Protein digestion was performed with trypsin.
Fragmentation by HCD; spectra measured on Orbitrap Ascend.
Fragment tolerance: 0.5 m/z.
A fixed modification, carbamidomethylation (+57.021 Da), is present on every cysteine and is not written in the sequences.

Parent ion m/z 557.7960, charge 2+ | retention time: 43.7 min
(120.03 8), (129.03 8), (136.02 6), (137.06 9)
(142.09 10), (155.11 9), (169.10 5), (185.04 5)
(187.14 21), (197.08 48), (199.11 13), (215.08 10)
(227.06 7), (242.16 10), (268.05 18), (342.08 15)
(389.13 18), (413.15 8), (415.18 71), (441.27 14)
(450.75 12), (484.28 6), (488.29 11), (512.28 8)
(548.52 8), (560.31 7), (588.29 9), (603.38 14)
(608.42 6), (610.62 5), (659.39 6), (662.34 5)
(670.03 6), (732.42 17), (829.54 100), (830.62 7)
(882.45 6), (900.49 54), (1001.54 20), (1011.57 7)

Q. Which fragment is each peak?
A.
m/z 120.03: immonium F
m/z 137.06: y1-H2O
m/z 155.11: y1
m/z 187.14: a2
m/z 197.08: b2-H2O
m/z 215.08: b2
m/z 242.16: y2
m/z 268.05: b3-H2O
m/z 389.13: y3
m/z 415.18: y7^2+
m/z 450.75: y8^2+
m/z 484.28: a5
m/z 488.29: y4
m/z 512.28: b5
m/z 603.38: y5
m/z 732.42: y6
m/z 829.54: y7
m/z 830.62: y7 iso1
m/z 882.45: y8-H2O
m/z 900.49: y8
m/z 1001.54: y9

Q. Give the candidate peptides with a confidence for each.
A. LTAPEDVFSK(+8), probability 0.99

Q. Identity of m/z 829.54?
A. At m/z 829.54 the ion is y7, which denotes the last 7 residues (PEDVFSK), charge 1+.

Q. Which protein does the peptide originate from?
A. Nuclear pore complex protein Nup205 (NUP205, Q92621), residues 1452 to 1461.